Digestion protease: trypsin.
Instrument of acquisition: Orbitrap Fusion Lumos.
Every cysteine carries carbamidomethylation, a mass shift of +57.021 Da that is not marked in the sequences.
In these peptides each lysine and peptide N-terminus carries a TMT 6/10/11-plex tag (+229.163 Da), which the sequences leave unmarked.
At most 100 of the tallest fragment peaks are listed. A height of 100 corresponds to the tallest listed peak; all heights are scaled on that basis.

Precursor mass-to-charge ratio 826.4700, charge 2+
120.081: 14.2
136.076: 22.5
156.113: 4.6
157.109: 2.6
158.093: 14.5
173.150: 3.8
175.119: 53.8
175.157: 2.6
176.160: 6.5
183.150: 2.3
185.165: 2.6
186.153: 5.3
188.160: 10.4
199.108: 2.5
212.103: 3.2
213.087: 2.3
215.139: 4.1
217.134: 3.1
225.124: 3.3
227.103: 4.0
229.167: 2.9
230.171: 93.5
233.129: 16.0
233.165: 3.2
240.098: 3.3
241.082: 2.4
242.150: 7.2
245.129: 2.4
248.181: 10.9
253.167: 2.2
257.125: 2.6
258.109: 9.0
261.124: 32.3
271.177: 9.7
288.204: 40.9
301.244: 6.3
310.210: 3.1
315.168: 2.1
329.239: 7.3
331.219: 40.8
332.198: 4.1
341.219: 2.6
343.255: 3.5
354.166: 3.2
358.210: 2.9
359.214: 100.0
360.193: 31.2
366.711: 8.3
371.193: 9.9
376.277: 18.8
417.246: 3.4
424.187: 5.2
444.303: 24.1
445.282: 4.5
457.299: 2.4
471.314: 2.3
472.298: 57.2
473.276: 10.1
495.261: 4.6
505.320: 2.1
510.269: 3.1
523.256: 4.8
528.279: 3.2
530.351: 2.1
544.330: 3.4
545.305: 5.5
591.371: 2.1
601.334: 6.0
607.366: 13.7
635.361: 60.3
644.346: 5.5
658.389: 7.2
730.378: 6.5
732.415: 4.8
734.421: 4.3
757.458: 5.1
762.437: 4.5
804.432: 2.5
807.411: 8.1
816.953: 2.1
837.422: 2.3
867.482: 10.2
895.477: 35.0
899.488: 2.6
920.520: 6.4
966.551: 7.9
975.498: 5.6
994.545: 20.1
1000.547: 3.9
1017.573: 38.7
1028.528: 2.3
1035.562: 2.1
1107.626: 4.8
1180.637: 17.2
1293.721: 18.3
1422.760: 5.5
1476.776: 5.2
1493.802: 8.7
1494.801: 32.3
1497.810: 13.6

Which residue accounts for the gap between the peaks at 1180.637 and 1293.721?
Measured gap 113.084 versus residue mass 113.084: a match to leucine or isoleucine (L/I).

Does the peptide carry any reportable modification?
None to report.

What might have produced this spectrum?
EIYPYVIQELR
Match confidence: 99%

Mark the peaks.
175.119 is y1, 288.204 is y2, 417.246 is y3, 545.305 is y4, 658.389 is y5, 757.458 is y6, 920.520 is y7, 1017.573 is y8, 1180.637 is y9, 1293.721 is y10, 359.214 is b1, 472.298 is b2, 635.361 is b3, 732.415 is b4, 895.477 is b5, 994.545 is b6, 1107.626 is b7, 157.109 is y1-18, 158.093 is y1-17, 271.177 is y2-17, 528.279 is y4-17, 1000.547 is y8-17, 331.219 is a1, 444.303 is a2, 607.366 is a3, 867.482 is a5, 966.551 is a6, 233.129 is YP-28 internal, 240.098 is QE-18 internal, 242.150 is IQ internal, 258.109 is QE internal, 261.124 is YP internal, 341.219 is VIQ internal, 360.193 is PYV internal, 371.193 is IQE internal, 424.187 is YPY internal, 473.276 is PYVI internal, 523.256 is YPYV internal, 601.334 is PYVIQ internal, 730.378 is PYVIQE internal, 136.076 is imm(Y), 230.171 is intact tag

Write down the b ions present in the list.
b1, b2, b3, b4, b5, b6 and b7.